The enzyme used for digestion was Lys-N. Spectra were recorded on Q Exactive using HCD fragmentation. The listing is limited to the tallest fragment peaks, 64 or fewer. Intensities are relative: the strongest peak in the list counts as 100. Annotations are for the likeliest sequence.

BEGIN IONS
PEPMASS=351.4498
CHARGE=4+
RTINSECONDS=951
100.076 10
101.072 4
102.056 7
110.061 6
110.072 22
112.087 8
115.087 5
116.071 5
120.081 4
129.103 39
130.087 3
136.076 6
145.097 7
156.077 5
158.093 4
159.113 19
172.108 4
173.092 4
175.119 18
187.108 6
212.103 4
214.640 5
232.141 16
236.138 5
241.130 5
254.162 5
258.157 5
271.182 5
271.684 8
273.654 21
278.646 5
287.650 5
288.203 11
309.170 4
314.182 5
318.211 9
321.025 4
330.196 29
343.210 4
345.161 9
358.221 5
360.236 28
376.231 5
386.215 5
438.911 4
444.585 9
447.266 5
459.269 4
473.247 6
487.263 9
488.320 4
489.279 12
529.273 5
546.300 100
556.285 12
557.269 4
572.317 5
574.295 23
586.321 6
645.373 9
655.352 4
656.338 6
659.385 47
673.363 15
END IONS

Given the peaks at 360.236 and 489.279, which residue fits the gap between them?
That is a gap of 129.043, so it matches glutamate (E) (residue mass 129.043).

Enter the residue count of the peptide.
A total of 13 residues.

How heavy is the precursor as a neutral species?
Taking the proton mass 1.00728 off the m/z and then multiplying by 4 gives 1401.770 Da.

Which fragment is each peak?
ion	m/z
y1 +R	175.119
y2 +G	232.141
y3 +K	360.236
y4 +E	489.279
y5 +G	546.300
y5(2+)	273.654
y6 +L	659.385
y6(2+)	330.196
y12(3+)	444.585
b2 +AT	173.092
b11(2+)	586.321
y1-NH3	158.093
y3-NH3	343.210
y3-NH3(2+)	172.108
y4-H2O(2+)	236.138
y5-NH3	529.273
a2	145.097
internal SV-CO	159.113
internal SV	187.108
internal TR	258.157
internal RTQ	386.215
internal RTQS	473.247
internal TRTQ	487.263
imm. Q	101.072
imm. E	102.056
imm. R-NH3	112.087

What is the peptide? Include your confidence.
ATRTQSVLGEKGR
Confidence: 99%